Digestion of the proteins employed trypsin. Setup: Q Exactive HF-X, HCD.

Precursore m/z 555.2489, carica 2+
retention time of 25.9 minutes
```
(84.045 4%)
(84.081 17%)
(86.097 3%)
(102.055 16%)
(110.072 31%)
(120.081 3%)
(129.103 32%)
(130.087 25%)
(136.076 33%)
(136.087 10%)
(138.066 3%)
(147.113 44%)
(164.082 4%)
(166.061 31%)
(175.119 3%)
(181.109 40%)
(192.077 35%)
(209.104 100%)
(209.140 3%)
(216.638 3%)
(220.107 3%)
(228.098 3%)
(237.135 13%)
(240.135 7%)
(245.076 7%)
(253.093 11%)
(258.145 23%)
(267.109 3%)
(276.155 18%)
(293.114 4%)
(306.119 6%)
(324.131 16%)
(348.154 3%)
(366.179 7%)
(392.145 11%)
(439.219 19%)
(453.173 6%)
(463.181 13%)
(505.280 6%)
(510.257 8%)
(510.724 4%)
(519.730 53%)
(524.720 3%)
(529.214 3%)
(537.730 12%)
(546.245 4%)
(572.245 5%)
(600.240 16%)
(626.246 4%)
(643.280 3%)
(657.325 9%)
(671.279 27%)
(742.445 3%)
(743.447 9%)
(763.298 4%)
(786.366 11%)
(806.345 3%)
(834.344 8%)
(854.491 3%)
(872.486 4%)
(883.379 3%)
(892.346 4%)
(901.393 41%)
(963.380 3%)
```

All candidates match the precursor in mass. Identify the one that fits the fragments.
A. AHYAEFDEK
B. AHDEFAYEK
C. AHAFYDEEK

Final answer: B, AHDEFAYEK. Compare the matched b and y ions: 8 for A, 15 for B and 7 for C.

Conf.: 0.99
Peak assignments:
- E-H2O immonium, 84.045
- K-NH3 immonium, 84.081
- E immonium, 102.055
- H immonium, 110.072
- F immonium, 120.081
- y1-H2O+, 129.103
- y1-NH3+, 130.087
- Y immonium, 136.076
- y1+, 147.113
- a2+, 181.109
- b2+, 209.104
- internal DE, 245.076
- internal HD, 253.093
- y2-H2O+, 258.145
- y2+, 276.155
- internal YE, 293.114
- b3-H2O+, 306.119
- b3+, 324.131
- internal EFA, 348.154
- internal DEF, 392.145
- y3+, 439.219
- b4+, 453.173
- internal DEFA, 463.181
- y4+, 510.257
- y8-H2O++, 510.724
- y8++, 519.730
- p-H2O++, 546.245
- a5+, 572.245
- b5+, 600.240
- a6+, 643.280
- y5+, 657.325
- b6+, 671.279
- y6+, 786.366
- a7+, 806.345
- b7+, 834.344
- y7-H2O+, 883.379
- y7+, 901.393
- b8+, 963.380